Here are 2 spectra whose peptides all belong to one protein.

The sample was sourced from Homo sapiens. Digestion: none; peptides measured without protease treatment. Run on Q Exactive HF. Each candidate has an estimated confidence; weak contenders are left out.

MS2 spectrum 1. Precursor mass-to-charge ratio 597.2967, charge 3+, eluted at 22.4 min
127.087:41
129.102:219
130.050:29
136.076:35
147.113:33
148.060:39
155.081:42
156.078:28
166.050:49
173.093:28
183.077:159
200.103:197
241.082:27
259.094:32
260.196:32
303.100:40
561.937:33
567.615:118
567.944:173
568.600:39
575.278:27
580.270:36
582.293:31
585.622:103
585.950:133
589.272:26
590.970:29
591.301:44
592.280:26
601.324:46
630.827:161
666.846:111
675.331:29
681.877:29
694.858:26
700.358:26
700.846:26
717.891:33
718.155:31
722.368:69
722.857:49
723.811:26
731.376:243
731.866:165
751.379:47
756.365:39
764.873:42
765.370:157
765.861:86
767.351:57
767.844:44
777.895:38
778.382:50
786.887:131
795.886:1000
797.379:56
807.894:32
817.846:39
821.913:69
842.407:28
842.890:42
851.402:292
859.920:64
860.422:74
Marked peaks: y1+ +E at 148.060 | y5+ at 675.331 | y9++ at 601.324 | y10++ +M at 666.846 | y11++ +E at 731.376 | y12++ +E at 795.886 | y13++ +Q at 859.920 | b2+ +AQ at 200.103 | b11++ at 700.846 | b13++ +LE at 821.913 | y1-H2O+ at 130.050 | y2-H2O+ at 259.094 | y11-H2O++ at 722.368 | y11-NH3++ at 722.857 | y12-H2O++ at 786.887 | y13-NH3++ at 851.402 | b2-NH3+ at 183.077 | parent-H2O+++ at 591.301 | y13++ 13C at 860.422
Leading candidate: AQEEMLRKERELEE
Confidence: 0.99

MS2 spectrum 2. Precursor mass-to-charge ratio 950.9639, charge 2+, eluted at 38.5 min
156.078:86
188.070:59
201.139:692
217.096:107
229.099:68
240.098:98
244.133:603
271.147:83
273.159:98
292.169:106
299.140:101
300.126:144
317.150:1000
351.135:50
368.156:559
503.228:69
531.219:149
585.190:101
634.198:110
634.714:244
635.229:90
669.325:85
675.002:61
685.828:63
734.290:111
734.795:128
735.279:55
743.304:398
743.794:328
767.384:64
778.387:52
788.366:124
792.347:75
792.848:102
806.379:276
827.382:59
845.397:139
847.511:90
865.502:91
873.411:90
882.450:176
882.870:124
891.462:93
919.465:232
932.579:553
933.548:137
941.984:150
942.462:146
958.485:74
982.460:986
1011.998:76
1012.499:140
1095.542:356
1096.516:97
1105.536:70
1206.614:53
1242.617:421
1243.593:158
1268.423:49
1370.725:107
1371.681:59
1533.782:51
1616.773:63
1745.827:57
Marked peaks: y1+ +H at 156.078 | y5+ at 669.325 | y8+ +PSE at 982.460 | y9+ +L at 1095.542 | y10+ +F at 1242.617 | y11+ +K at 1370.725 | y12+ +Y at 1533.782 | y12++ at 767.384 | b2+ +[-17.0265]-QQ at 240.098 | b3+ +Q at 368.156 | b4+ +Y at 531.219 | b6+ +KF at 806.379 | b7+ +L at 919.465 | b14+ at 1745.827 | b14++ at 873.411 | b3-NH3+ at 351.135 | b6-H2O+ at 788.366 | a6+ at 778.387 | parent-NH3++ at 942.462
Leading candidate: [-17.0265]-QQQYKFLPSELRDEH
Confidence: 0.99

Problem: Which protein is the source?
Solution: Talin-1 (TLN1, Q9Y490).